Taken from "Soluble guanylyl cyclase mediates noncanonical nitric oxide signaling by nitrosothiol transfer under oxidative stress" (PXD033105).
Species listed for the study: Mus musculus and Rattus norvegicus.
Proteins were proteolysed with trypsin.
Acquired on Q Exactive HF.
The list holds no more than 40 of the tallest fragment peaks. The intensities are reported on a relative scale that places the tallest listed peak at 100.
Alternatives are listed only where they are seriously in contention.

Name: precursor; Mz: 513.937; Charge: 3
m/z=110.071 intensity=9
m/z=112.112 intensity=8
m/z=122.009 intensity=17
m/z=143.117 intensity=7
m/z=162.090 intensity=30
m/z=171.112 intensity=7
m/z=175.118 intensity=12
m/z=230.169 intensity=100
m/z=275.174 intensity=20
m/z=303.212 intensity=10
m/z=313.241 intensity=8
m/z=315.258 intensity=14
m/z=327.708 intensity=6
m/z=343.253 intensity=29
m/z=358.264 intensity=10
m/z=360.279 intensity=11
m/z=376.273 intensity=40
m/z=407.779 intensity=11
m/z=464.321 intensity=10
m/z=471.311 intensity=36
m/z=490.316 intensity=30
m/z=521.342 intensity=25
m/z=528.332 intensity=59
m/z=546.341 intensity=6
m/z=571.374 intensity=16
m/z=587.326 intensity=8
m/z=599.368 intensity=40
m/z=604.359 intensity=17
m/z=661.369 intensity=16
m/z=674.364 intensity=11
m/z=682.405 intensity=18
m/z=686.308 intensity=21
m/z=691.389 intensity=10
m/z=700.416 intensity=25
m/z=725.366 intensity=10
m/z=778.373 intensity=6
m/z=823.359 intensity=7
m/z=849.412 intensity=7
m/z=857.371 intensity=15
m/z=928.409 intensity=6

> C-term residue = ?
K, that is, lysine.

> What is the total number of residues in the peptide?
Number of residues: 10.

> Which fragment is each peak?
y1	376.273
y2	490.316
y3	604.359
y4	691.389
b1	343.253
b2	471.311
b3	528.332
b4	599.368
b5	700.416
b6	849.412
y1-H2O	358.264
y3-NH3	587.326
y4-NH3	674.364
y5-NH3	823.359
b5-H2O	682.405
a1	315.258
a4	571.374
cleaved tag	230.169

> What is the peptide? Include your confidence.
{"[+229.1629]-LQGATC[+45.9877]SNNK[+229.1629]": "99%"}